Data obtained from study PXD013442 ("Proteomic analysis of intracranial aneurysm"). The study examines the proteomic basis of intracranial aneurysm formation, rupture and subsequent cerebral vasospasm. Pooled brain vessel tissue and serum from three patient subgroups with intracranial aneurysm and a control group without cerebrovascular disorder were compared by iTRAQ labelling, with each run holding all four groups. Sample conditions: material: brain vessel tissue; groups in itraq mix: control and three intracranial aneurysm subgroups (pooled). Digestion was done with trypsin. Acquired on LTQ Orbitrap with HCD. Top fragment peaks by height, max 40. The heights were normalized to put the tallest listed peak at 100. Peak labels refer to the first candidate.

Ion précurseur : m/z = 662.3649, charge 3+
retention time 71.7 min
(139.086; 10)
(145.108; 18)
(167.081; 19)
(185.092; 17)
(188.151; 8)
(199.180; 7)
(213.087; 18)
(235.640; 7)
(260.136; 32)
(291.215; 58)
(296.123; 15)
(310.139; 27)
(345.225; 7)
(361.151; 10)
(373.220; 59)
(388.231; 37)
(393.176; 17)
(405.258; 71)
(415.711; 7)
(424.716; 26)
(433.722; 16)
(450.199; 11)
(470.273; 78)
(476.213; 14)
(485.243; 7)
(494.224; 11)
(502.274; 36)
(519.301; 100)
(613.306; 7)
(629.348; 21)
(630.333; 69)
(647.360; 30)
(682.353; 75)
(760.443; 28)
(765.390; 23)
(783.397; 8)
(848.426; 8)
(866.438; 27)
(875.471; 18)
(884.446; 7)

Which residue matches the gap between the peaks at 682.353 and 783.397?
Delta = 101.044; match: threonine (T) (residue mass 101.048).

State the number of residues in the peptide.
Peptide length = 15 residues.

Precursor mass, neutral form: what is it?
Result 1984.073 Da; calc: (m/z − 1.00728) × 3.

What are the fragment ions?
* 291.215 = y1
* 405.258 = y2
* 519.301 = y3
* 647.360 = y4
* 760.443 = y5
* 875.471 = y6
* 260.136 = b1
* 373.220 = b2
* 470.273 = b3
* 682.353 = b5
* 783.397 = b6
* 884.446 = b7
* 388.231 = y2-NH3
* 502.274 = y3-NH3
* 629.348 = y4-H2O
* 630.333 = y4-NH3
* 765.390 = b6-H2O
* 866.438 = b7-H2O
* 345.225 = a2
* 185.092 = int. PD-CO
* 213.087 = int. PD
* 310.139 = int. PPD
* 145.108 = tag ion

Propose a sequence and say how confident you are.
#1 (itraq4)-DLPPDTTLLDLQNNK(itraq4)	0.99

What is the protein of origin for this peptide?
Decorin (DCN, P07585), residues 78 to 92.

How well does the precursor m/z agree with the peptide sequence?
Against the calculated m/z of 662.3646, the error is +0.4 ppm.